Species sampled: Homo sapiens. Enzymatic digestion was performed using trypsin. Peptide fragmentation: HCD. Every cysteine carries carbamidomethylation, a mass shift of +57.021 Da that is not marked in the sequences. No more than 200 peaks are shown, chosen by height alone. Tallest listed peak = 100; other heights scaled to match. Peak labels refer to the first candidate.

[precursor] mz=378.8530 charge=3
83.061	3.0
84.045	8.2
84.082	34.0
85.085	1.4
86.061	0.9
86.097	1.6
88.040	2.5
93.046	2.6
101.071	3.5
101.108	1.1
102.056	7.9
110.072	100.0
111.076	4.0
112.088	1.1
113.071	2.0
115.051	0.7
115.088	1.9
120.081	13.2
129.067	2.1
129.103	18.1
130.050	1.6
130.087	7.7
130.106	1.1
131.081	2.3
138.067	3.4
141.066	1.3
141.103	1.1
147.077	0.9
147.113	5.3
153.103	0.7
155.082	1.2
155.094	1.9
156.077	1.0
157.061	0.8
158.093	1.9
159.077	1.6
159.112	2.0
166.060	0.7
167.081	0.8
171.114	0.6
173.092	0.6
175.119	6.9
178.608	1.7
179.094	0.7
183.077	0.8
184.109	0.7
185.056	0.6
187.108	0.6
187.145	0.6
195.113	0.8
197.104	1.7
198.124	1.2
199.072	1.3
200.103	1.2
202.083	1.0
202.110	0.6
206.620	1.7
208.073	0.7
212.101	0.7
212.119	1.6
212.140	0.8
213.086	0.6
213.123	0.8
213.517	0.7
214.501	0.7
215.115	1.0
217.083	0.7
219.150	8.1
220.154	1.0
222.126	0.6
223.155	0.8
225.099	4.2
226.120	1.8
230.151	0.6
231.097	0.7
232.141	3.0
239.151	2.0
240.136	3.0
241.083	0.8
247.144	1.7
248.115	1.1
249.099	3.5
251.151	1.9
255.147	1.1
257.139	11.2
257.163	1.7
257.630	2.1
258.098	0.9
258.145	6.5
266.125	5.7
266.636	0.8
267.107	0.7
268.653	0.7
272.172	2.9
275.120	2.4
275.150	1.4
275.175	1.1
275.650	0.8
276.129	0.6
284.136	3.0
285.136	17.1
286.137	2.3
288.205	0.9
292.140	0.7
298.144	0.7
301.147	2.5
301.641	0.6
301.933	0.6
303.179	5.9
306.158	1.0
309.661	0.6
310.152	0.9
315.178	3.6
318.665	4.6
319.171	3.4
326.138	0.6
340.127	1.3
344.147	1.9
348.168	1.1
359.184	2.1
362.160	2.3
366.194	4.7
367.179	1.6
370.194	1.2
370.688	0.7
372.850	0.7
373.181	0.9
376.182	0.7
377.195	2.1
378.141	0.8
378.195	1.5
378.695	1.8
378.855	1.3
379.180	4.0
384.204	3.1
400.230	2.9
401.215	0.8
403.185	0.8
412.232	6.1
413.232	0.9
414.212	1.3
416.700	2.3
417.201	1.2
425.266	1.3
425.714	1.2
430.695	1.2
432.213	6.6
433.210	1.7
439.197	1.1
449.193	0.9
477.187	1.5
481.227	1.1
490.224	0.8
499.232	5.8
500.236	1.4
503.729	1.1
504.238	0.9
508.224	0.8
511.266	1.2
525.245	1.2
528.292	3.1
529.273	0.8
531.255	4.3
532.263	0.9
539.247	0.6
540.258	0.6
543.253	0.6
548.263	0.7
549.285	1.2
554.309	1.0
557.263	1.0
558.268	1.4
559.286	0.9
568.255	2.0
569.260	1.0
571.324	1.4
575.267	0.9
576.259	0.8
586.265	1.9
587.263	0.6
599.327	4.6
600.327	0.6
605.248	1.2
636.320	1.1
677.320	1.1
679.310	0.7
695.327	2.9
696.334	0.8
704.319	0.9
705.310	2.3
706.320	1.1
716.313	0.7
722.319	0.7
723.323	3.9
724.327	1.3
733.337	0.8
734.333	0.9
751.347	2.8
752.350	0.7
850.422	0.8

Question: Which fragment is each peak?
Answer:
110.072: imm H
84.082: imm K-NH3
129.103: y1-H2O
285.136: b2
120.081: imm F
257.139: a2
84.045: imm Q-NH3
219.150: internal FV-CO
130.087: y1-NH3
258.145: y2-NH3
412.232: y3
499.232: b4
266.125: internal HQ
147.113: y1
366.194: b3-H2O
318.665: y5^2+
225.099: internal SH
111.076: imm H isotope
723.323: b6
101.071: imm Q
319.171: y5^2+ isotope
384.204: b3
695.327: a6
751.347: y6
88.040: imm D
362.160: internal SHH
705.310: b6-H2O
286.137: b2 isotope
568.255: b5-H2O
344.147: internal SHH-H2O
586.265: b5
257.163: y2-H2O
247.144: internal FV
197.104: internal SH-CO
206.620: y3^2+
477.187: internal DSHH
85.085: imm K-NH3 isotope
558.268: a5
500.236: b4 isotope
275.150: y4^2+
724.327: b6 isotope
340.127: internal DSH
378.855: precursor^3+
425.714: y7^2+
549.285: y4
430.695: b7^2+
439.197: internal VDSH
130.106: y1-H2O isotope
275.175: y2
636.320: y5
101.108: imm K
569.260: b5-H2O isotope
220.154: internal FV-CO isotope
310.152: y5-NH3^2+
373.181: precursor-NH3^3+
413.232: y3 isotope
275.650: y4^2+ isotope
403.185: internal HHQ
266.636: y4-NH3^2+
696.334: a6 isotope
850.422: y7
733.337: y6-H2O
752.350: y6 isotope
372.850: precursor-H2O^3+
376.182: y6^2+
587.263: b5 isotope
309.661: y5-H2O^2+

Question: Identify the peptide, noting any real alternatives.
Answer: HFVDSHHQK (very high)

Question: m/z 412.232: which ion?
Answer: The ion observed at m/z 412.232 is y3. It represents the last 3 residues (HQK), charge 1+.

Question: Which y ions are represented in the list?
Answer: y1, y2, y3, y4, y5, y6 and y7.

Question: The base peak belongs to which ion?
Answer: At m/z 110.072: imm H, corresponding to the immonium ion of histidine.